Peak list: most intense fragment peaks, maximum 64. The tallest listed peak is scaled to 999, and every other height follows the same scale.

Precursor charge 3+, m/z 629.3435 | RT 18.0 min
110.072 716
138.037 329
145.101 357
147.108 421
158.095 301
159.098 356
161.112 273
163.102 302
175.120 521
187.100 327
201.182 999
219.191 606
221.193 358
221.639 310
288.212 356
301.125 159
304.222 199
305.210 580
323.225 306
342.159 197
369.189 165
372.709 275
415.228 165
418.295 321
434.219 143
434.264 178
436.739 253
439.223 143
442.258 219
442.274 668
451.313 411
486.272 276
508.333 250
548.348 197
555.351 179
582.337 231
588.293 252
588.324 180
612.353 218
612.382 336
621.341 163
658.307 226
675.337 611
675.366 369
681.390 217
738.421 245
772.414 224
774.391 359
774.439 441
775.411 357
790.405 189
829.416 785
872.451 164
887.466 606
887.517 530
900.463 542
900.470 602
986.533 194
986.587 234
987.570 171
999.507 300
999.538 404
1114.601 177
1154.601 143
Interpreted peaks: imm H at 110.072 | y1-NH3 at 158.095 | y1 at 175.120 | b1++ at 221.639 | whole tag at 305.210 | b1 at 442.274 | b2 at 555.351 | b3 at 612.382 | y6-NH3 at 658.307 | y6 at 675.337 | b4 at 772.414 | b5 at 829.416 | b6 at 900.463 | b7 at 999.538 | y11 at 1114.601
Suggested sequence: [iTRAQ8plex]-HLGC[Carbamidomethyl]GAVLVSGNELR
Est. probability: 99%
Mods: an iTRAQ 8-plex tag on the N-terminus and carbamidomethylation on C4
Precursor mass error: -3.2 ppm
Share of listed intensity explained: 31%
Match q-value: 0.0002
Precursor neutral mass: 1885.009 Da
Order not shown by the fragments: L8-V9, S10-L14

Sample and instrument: The sample comes from Arachis hypogaea. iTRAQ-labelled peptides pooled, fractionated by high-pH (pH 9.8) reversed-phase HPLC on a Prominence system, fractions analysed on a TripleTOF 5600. Sample details: run type: fraction series; material: shell; extract: high-pH reversed-phase peptide fraction; itraq channels: mixed treatment conditions. The proteins underwent trypsin digestion. The mass spectrometer was TripleTOF 5600.